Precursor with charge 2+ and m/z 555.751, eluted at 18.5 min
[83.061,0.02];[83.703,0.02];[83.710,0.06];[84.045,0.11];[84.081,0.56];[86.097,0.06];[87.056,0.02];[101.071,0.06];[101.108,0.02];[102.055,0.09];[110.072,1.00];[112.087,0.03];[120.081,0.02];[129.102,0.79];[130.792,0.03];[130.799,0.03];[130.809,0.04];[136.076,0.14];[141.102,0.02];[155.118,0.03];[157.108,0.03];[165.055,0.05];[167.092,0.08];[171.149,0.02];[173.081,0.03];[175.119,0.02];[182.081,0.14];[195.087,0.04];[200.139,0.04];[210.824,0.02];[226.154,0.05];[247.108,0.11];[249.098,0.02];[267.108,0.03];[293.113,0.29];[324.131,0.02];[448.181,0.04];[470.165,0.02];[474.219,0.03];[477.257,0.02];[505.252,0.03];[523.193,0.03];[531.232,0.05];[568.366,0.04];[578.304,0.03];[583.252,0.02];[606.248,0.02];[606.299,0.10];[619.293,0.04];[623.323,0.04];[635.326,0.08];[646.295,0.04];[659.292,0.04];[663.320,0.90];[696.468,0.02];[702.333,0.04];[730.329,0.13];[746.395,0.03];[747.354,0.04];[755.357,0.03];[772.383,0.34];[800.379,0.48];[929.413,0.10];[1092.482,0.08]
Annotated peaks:
182.08	y1 +Y
448.18	y3 +HE
606.25	y5 +TG
505.25	b4
606.30	b5 +T
663.32	b6 +G
800.38	b7 +H
929.41	b8 +E
293.11	y2-18
646.30	b6-17
477.26	a4
578.30	a5
635.33	a6
772.38	a7
167.09	internal GH-28
195.09	internal GH
249.10	internal HE-18
267.11	internal HE
324.13	internal GHE
84.05	Imm-E-18
101.07	Imm-Q
102.06	Imm-E
110.07	Imm-H
112.09	Imm-R-17
136.08	Imm-Y
Assignment: RGQYTGHEY, 0.99
Elemental formula: C48H67N15O16 | Bonds covered: 5 of 8 | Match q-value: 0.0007 | Species: Homo sapiens | Measured neutral mass: 1109.487 Da | Residues the ladder does not order: R1-Y4

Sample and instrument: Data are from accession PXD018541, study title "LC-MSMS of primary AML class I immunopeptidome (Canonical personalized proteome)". In terms of species, the sample is from Homo sapiens. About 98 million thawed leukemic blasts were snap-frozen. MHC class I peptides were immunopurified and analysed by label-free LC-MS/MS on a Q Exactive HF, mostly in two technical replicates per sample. The sample: material: leukemic blasts; clinical group: acute myeloid leukemia; extract: MHC class I peptides. No protease step here; the peptides were measured undigested. The spectra were recorded on Q Exactive HF.